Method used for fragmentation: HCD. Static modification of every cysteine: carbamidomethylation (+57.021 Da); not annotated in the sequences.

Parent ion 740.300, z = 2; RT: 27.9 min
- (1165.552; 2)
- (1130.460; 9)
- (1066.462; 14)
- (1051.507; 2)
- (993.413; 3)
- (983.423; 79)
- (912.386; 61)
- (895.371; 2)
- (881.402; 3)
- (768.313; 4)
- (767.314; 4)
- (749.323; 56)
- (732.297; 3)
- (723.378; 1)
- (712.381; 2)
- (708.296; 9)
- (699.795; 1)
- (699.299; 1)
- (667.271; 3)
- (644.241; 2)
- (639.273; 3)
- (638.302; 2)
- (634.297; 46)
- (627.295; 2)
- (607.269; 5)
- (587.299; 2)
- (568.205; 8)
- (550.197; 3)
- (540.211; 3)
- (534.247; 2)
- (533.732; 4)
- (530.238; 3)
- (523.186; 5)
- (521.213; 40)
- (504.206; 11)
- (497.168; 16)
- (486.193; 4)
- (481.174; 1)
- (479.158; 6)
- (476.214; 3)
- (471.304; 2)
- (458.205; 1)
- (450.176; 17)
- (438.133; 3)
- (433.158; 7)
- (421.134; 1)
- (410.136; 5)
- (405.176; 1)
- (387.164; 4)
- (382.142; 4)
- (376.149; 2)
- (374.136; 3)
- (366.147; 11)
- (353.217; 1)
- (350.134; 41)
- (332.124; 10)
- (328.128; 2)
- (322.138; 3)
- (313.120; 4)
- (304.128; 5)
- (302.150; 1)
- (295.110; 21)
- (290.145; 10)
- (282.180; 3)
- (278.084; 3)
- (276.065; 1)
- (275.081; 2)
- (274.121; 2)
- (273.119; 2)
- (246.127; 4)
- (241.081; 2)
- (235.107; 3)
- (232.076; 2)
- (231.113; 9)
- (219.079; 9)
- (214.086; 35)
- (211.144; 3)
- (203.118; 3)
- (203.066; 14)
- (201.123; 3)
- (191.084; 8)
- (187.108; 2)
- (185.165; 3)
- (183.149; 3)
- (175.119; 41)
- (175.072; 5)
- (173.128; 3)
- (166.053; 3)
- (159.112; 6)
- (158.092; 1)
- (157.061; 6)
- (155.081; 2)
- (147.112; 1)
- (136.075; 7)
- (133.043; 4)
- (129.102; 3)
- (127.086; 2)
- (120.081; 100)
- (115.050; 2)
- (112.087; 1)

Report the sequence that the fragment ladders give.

Precursor: m/z 740.300; charge: 2+; neutral mass: 1478.585 Da.

y ions: C-terminus first, starting mass water plus a proton (19.018):
y1 175.119: +156.101 = R
y2 290.145: +115.026 = D
y3 450.176: +160.031 = C(+57.02)
y4 521.213: +71.037 = A
y5 634.297: +113.084 = L/I
y6 749.323: +115.026 = D
y7 912.386: +163.063 = Y
y8 983.423: +71.037 = A
y9 1130.460: +147.037 = M(+15.99)
Delta (MH+ - last y): 349.13 = tentatively W + Y, order unknown

The b ladder begins at 1.007 (a proton) and is read from the N-terminus:
b2 203.066: +202.059 = tentatively A + M, or D + S, order unknown
b3 350.134: +147.068 = F
b4 497.168: +147.034 = M(+15.99)
b5 568.205: +71.037 = A

These steps get as far as [202.059 Da]FM(ox)AYDLACDR, leaving the gaps open. Mass does not tell L from I, so L stands for either.

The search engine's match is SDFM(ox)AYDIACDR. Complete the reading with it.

SD weighs 202.059, for the gap of 202.059.
Whole peptide: calculated 1478.581 Da, measured 1478.585.

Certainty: 99%
Interpreted peaks: imm(F) at 120.081, y8+ at 983.423, y7+ at 912.386, y6+ at 749.323, y5+ at 634.297, b3+ at 350.134, y1+ at 175.119, y4+ at 521.213, internal-FM(ox) at 295.110, y3+ at 450.176, b4+ at 497.168, y9-CH4SO+ at 1066.462, b2+ at 203.066, b5-CH4SO+ at 504.206, internal-FM(ox)A at 366.147, b3-H2O+ at 332.124, y2+ at 290.145, prec-CH4SO++ at 708.296, internal-M(ox)A at 219.079, y9+ at 1130.460, b5+ at 568.205, internal-M(ox)A-CO at 191.084, imm(Y) at 136.075, b4-H2O+ at 479.158, y10-CH4SO++ at 607.269, a2+ at 175.072, internal-DFM(ox) at 410.136, internal-M(ox)AY at 382.142, imm(C(cam)) at 133.043, y6-NH3+ at 732.297, b5-H2O+ at 550.197, b6-CH4SO+ at 667.271, a5+ at 540.211, y10++ at 639.273, a3+ at 322.138, internal-AY at 235.107, internal-AC at 232.076, y2-NH3+ at 273.119, imm(R-NH3) at 112.087, internal-CD at 276.065, internal-DFM(ox)A at 481.174, y1-NH3+ at 158.092